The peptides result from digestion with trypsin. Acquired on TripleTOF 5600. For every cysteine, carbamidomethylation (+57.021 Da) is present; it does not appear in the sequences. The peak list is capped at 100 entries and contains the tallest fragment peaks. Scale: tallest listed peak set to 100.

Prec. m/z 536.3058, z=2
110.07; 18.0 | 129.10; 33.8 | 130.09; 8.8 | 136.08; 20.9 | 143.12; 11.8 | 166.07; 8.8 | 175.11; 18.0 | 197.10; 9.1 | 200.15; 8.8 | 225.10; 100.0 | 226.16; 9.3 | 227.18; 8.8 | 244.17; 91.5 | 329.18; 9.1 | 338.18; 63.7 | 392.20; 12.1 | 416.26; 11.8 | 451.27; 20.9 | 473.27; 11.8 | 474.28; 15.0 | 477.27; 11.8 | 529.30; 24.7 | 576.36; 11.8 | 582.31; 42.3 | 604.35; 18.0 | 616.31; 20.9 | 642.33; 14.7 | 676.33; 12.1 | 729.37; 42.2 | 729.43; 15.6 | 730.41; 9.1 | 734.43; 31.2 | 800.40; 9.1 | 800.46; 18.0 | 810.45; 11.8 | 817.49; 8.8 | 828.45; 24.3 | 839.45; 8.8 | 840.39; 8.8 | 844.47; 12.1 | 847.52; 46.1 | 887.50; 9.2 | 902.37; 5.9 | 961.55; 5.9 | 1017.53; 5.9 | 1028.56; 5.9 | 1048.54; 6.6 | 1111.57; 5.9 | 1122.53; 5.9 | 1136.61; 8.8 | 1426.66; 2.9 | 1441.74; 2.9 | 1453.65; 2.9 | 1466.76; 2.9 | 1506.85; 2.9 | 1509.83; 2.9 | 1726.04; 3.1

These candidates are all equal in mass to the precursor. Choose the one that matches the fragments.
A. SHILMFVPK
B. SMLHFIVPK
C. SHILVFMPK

Answer: A
Matched fragment ions of the b and y series: 9 for A, 3 for B and 7 for C.

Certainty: 99%
Ion assignments: 244.17 -> y2, 734.43 -> y6, 847.52 -> y7, 225.10 -> b2, 338.18 -> b3, 451.27 -> b4, 582.31 -> b5, 729.37 -> b6, 828.45 -> b7, 130.09 -> y1-NH3, 226.16 -> y2-H2O, 473.27 -> y4-NH3, 110.07 -> imm. H